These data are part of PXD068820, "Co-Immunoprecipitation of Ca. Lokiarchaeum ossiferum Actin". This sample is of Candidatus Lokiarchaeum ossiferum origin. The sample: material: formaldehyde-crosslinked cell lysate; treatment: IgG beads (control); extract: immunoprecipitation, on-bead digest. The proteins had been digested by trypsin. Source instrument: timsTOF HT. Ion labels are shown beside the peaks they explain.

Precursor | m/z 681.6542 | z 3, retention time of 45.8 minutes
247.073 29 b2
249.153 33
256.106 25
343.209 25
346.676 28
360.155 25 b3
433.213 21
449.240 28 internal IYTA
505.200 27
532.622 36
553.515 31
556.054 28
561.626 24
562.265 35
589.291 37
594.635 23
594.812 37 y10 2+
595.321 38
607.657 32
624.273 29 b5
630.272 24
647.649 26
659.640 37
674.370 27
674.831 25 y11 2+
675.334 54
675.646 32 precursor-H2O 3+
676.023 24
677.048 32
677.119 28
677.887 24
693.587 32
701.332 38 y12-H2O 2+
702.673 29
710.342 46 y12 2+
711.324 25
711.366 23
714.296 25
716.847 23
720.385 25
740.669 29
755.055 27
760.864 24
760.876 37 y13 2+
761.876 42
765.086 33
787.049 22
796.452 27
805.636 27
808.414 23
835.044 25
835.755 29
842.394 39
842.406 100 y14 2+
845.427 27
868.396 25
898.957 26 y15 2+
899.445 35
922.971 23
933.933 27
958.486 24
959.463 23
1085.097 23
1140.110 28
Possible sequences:
1. DMIYTAC[+57.0215]PDGIRPVC[+57.0215]FK (0.90)
Monoisotopic mass: 2041.9424 Da; Precursor error: -0.8 ppm; Intensity explained: 23%; Bond coverage: 6 of 16; Source protein: TIGR04076 family protein (NEF87_003159, A0ABY6HWN8); Residues: 81-97; Protein's organism: Candidatus Lokiarchaeum; Residues the ladder does not order: D1-M2, P8-K17